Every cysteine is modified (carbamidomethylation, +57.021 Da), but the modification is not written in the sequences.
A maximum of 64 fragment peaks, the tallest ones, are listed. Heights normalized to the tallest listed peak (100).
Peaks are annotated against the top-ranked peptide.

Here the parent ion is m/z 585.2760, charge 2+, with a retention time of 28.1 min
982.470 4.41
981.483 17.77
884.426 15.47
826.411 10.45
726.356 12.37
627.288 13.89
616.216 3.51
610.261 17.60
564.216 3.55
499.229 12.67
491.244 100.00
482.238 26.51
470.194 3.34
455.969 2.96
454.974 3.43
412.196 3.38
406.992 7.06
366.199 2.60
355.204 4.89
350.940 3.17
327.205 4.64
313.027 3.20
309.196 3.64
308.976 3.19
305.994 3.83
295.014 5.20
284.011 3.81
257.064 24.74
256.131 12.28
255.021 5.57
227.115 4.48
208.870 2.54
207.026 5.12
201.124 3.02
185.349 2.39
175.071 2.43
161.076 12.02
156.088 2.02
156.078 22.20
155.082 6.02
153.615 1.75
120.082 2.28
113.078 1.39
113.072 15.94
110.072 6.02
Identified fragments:
y1 +H	156.078
y2 +A	227.115
y4 +GQ	412.196
y5 +S	499.229
y6 +Q	627.288
y7 +V	726.356
y9 +GT	884.426
y10 +P	981.483
y10²⁺	491.244
y6-NH3	610.261
y10-H2O²⁺	482.238
a2	161.076
int PG	155.082
int TV	201.124
int PGT	256.131
H immonium	110.072
Sequence: GMPGTVQSGQAH (0.99)
Molecular formula: C47H76N16O17S
Mass error: +6.8 ppm
Bonds covered: 8 of 11
Precursor neutral mass: 1168.537 Da

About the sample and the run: The biological material was derived from Homo sapiens. Peptide fragmentation: HCD.